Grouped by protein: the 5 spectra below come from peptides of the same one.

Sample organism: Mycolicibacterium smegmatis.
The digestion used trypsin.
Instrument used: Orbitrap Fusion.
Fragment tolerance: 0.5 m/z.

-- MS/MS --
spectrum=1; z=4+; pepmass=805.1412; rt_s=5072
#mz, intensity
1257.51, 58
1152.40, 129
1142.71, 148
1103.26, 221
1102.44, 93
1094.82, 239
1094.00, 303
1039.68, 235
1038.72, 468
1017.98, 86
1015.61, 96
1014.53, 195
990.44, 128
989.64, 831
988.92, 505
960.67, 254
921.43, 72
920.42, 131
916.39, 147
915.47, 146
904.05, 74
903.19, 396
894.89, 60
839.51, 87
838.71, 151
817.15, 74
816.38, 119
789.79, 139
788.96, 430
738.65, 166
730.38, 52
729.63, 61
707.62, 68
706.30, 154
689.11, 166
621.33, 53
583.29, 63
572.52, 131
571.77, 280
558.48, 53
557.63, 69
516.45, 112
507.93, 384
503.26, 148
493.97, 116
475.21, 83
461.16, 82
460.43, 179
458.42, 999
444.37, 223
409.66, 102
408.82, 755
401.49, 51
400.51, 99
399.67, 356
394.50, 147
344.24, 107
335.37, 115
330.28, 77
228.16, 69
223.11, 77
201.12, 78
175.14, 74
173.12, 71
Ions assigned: y1 +R = 175.14 | y3 +RE = 460.43 | y5 +MD = 706.30 | y7 +VD = 920.42 | y11^2+ = 689.11 | y12^2+ +V = 738.65 | y13^2+ +T = 788.96 | y15^2+ +EV = 903.19 | y16^2+ +D = 960.67 | y17^2+ +G = 988.92 | y18^2+ +V = 1038.72 | y19^2+ +Q = 1102.44 | y20^2+ +V = 1152.40 | b4 = 503.26 | b6^2+ +PS = 344.24 | b7 +E = 816.38 | b7^2+ = 408.82 | b8 +V = 915.47 | b8^2+ = 458.42 | b9 +V = 1014.53 | b9^2+ = 507.93 | b10 +Q = 1142.71 | b10^2+ = 571.77 | b11^2+ +V = 621.33 | b13^2+ +GD = 707.62 | a2 = 223.11 | a4 = 475.21 | b9 isotope = 1015.61
Best candidate: HIDHPSEVVQVGDEVTVEVLDVDMDRER (0.99)

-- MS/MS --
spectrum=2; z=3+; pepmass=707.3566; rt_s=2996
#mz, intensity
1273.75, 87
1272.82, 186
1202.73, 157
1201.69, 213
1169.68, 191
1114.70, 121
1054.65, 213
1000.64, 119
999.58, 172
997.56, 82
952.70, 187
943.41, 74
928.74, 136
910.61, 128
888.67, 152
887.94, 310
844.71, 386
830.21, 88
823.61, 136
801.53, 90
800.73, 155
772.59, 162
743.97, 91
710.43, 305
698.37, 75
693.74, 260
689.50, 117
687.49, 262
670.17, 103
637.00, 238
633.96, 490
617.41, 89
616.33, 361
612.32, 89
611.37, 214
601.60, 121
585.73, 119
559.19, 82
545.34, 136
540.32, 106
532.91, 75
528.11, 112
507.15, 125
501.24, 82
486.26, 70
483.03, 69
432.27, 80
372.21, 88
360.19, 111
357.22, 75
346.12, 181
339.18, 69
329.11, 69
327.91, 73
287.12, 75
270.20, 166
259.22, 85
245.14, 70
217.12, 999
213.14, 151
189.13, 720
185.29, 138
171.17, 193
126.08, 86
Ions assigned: y3 +REK = 432.27 | y4 +L = 545.34 | y5 +A = 616.33 | y6 +A = 687.49 | y8 +QL = 928.74 | y9 +A = 999.58 | y10 +D = 1114.70 | y11 +S = 1201.69 | y11^2+ = 601.60 | y12 +A = 1272.82 | y12^2+ = 637.00 | y13^2+ +L = 693.74 | y15^2+ +GT = 772.59 | y17^2+ +SG = 844.71 | y18^2+ +S = 887.94 | y19^2+ +E = 952.70 | b2 +SE = 217.12 | b3 +E = 346.12 | y8-H2O = 910.61 | y19-H2O^2+ = 943.41 | b6-H2O = 559.19 | a2 = 189.13 | y14^2+ or b16-H2O^2+ = 743.97 | y5 isotope = 617.41 | y9 isotope = 1000.64 | y11 isotope = 1202.73 | y12 isotope = 1273.75
Best candidate: SEESSGGTLASDAQLAALREK (0.99)

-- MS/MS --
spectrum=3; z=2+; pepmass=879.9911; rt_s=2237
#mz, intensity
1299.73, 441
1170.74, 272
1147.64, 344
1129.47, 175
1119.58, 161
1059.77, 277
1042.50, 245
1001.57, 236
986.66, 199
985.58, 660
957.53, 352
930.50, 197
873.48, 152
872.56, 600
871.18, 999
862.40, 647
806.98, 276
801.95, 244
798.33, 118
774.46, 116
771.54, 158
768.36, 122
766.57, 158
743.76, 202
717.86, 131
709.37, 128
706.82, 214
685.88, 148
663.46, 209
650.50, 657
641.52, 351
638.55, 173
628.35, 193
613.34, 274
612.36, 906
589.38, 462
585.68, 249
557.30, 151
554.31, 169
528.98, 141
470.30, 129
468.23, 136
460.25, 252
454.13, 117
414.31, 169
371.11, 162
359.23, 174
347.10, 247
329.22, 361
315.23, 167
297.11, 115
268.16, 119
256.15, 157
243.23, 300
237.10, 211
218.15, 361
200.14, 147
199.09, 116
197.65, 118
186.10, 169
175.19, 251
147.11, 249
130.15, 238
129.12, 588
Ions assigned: y1 +K = 147.11 | y2 +A = 218.15 | y3 +E = 347.10 | y4 +I = 460.25 | y5 +E = 589.38 | y7 +GK = 774.46 | y10 +PYI = 1147.64 | y11^2+ +Q = 638.55 | b2 +VR = 256.15 | b3 +D = 371.11 | b5 +LQ = 612.36 | b6 +P = 709.37 | b7 +Y = 872.56 | b8 +I = 985.58 | b9 +G = 1042.50 | b10 +K = 1170.74 | b11 +E = 1299.73 | b11^2+ = 650.50 | b13^2+ +IE = 771.54 | b14^2+ +A = 806.98 | y1-H2O = 129.12 | y2-H2O = 200.14 | y3-H2O = 329.22 | precursor-H2O^2+ = 871.18 | b5 isotope = 613.34 | b7 isotope = 873.48 | b8 isotope = 986.66
Best candidate: VRDLQPYIGKEIEAK (0.99)

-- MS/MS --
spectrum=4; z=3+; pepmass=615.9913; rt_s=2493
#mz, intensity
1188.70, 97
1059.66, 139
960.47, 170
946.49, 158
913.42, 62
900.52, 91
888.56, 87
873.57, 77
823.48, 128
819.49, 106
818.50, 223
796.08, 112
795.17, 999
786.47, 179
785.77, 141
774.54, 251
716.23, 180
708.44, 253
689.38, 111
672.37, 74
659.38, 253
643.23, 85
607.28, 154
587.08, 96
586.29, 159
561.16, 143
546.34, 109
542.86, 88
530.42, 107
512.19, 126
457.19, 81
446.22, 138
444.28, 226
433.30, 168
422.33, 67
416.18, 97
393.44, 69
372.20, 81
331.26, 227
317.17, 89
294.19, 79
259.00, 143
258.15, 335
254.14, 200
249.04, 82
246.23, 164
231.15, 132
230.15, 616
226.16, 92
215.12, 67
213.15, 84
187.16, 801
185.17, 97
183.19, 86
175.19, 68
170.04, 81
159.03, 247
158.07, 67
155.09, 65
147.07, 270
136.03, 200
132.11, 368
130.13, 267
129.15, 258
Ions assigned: y1 +K = 147.07 | y2 +V = 246.23 | y3 +A = 317.17 | y4 +E = 446.22 | y5 +D = 561.16 | y6 +K = 689.38 | y7 +E = 818.50 | y8 +K = 946.49 | y9 +L = 1059.66 | y10 +E = 1188.70 | y11^2+ +E = 659.38 | y12^2+ +I = 716.23 | y14^2+ +GT = 795.17 | b2 +AW = 258.15 | b3^2+ +G = 158.07 | b4 +T = 416.18 | b8 = 900.52 | b11^2+ +KEK = 643.23 | y1-H2O = 129.15 | y1-NH3 = 130.13 | y6-NH3 = 672.37 | a2 = 230.15 | y9^2+ or y14^3+ = 530.42 | W immonium = 159.03 | y7 isotope = 819.49
Best candidate: AWGTIEELKEKDEAVK (0.99)

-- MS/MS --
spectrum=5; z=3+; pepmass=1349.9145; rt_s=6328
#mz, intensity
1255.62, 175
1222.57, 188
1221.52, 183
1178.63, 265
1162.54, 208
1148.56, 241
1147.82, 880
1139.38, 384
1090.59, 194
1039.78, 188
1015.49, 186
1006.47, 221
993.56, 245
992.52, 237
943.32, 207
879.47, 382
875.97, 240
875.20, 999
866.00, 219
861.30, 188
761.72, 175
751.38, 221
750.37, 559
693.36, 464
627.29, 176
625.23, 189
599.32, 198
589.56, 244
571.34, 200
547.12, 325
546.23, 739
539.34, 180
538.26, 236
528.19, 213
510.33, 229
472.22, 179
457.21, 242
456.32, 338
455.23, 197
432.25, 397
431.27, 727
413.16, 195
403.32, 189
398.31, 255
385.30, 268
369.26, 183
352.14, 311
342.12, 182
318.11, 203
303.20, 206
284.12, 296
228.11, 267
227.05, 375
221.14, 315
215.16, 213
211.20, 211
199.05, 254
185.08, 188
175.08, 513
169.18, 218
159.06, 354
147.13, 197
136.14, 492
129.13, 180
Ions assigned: y1 +R = 175.08 | y2 +Q = 303.20 | y3 +K = 431.27 | y4 +D = 546.23 | y5 +F = 693.36 | y6 +G = 750.37 | y7 +E = 879.47 | y8 +L = 992.52 | y9 +W = 1178.63 | y14^2+ = 875.20 | y19^2+ = 1147.82 | y20^2+ +F = 1221.52 | b2 +YG = 221.14 | b3 +M = 352.14 | b5 +AD = 538.26 | b6 +S = 625.23 | Y immonium = 136.14 | W immonium = 159.06 | y4 isotope = 547.12 | y6 isotope = 751.38
Best candidate: YGMADSYDEQGNYIFPEGFDPETNEWLEGFDKQR (0.99)

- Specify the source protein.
  Small ribosomal subunit protein bS1 (rpsA, A0QYY6).

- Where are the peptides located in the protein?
  AWGTIEELKEKDEAVK (112-127), VRDLQPYIGKEIEAK (158-172), HIDHPSEVVQVGDEVTVEVLDVDMDRER (244-271), YGMADSYDEQGNYIFPEGFDPETNEWLEGFDKQR (378-411), SEESSGGTLASDAQLAALREK (454-474).

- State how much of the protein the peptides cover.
  They account for 114 of the protein's 479 residues (24%).